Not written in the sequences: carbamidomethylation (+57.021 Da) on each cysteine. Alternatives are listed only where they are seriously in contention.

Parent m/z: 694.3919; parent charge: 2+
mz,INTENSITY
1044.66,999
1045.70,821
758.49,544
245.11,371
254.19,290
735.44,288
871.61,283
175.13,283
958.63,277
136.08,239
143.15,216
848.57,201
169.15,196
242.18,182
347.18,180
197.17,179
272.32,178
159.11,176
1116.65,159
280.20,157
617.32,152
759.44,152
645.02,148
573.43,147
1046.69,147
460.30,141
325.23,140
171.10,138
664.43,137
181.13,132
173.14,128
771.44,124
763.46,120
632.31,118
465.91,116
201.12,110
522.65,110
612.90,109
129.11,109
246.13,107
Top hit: VPM[Oxidation]PVIAASLFAR
How sure: 0.99
Modified residues: oxidation on M3 | Share of listed intensity explained: 37% | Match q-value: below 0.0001 | Source protein: 6-phosphogluconate dehydrogenase, decarboxylating (MSMEG_0002, A0QND7) | Measured neutral mass: 1386.769 Da | Residues the ladder does not order: P4-V5, A8-A12
Peak labels: {"a2": 169.15, "y1": 175.13, "b2": 197.17, "y12²⁺": 645.02, "y6": 664.43, "y7": 735.44, "y8": 848.57, "y10": 1044.66, "y10 13C": 1045.70}

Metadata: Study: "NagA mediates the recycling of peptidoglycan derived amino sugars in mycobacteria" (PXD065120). The biological source of the sample is Mycolicibacterium smegmatis. Recorded for this sample: material: whole cells; medium: Middlebrook 7H9; time: mid-exponential phase (OD600 0.8); genotype: wild type. Digestion of the proteins employed trypsin. Spectrometer: Orbitrap Fusion. Expect fragment mass errors of up to 0.5 m/z.